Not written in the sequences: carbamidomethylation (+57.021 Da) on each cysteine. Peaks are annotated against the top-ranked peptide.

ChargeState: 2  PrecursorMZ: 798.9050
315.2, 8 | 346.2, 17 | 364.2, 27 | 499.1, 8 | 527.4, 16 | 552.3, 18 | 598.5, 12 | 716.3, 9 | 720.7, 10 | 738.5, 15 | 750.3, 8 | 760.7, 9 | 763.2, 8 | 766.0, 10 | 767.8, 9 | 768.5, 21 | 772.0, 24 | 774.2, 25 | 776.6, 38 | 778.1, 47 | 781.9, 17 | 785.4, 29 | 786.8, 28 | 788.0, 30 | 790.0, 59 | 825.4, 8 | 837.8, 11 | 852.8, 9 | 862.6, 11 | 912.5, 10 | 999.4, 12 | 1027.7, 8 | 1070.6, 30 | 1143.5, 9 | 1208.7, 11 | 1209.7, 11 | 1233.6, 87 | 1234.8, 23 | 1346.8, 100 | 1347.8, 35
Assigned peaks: 552.3: y5; 738.5: y7 +SV; 825.4: y8 +S; 912.5: y9 +S; 999.4: y10 +S; 1070.6: y11 +A; 1233.6: y12 +Y; 1346.8: y13 +I; 364.2: b3 +HLI; 527.4: b4 +Y; 598.5: b5 +A; 1208.7: b11; 315.2: y3-NH3; 346.2: b3-H2O; 1027.7: b10-H2O; 499.1: a4; 790.0: precursor-H2O^2; 1234.8: y12 M+1; 1347.8: y13 M+1
Top candidate: HLIYASSSSVYGANK
Match confidence: 99%
PTMs: none | Monoisotopic mass: 1595.7944 Da | Intensity explained: 57% | Precursor neutral mass: 1595.795 Da | Residues the ladder does not order: H1-L2, S9-V10, G12-K15

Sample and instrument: The sample analysed here came from Eubacterium limosum. Sample details: strain: ATCC 8486; material: cells; medium: defined medium with 50 mM proline betaine; treatment: growth substrate proline betaine. The digest was prepared with trypsin. Mass spectrometer used: Orbitrap Fusion. MS2 resolution: low (0.5 m/z tolerance).